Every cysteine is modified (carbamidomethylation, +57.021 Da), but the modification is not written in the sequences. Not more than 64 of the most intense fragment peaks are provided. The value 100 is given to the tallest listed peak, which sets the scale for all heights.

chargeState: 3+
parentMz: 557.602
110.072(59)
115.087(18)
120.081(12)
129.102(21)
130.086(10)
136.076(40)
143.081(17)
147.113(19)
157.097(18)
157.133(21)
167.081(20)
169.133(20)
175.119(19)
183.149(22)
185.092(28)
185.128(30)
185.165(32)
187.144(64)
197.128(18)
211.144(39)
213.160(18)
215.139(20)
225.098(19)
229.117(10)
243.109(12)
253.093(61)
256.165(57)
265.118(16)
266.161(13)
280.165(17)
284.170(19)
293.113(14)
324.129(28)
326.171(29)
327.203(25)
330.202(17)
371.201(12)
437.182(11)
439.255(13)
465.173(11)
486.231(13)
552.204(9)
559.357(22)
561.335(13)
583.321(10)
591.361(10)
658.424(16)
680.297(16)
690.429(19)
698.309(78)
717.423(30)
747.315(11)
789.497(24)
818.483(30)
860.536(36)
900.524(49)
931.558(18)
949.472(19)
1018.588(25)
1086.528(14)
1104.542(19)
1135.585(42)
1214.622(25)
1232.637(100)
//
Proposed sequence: YEEPVELIPDDHSK
Confidence: fairly confident
Could also be: none found
Calculated monoisotopic mass: 1669.7835 Da
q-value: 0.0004
Neutral mass: 1669.784 Da
Residues the ladder does not order: Y1-E2, E3-E6, P9-D10, H12-S13
Annotated peaks: immonium H at 110.07; y1-H2O at 129.10; y1-NH3 at 130.09; immonium Y at 136.08; y1 at 147.11; a2 at 265.12; b2 at 293.11; int(EPV) at 326.17; y3 at 371.20; int(PVEL) at 439.26; int(PDDH) at 465.17; y4 at 486.23; int(PDDHS) at 552.20; y6-H2O at 680.30; y6 at 698.31; b6 at 747.32

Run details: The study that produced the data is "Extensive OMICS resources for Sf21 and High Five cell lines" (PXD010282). Organisms in this study: Spodoptera frugiperda and Trichoplusia ni. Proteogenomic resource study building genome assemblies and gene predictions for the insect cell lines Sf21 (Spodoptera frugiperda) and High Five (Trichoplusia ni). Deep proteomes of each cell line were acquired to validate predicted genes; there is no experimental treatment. Experimental condition: strain: Sf21; material: cells; extract: tryptic peptides, high pH reversed-phase prefractionated; method: MaxQuant Andromeda peak list, HCD FTMS. Digestion of the proteins employed trypsin. The software merged each recognised isotope cluster into one peak at charge 1.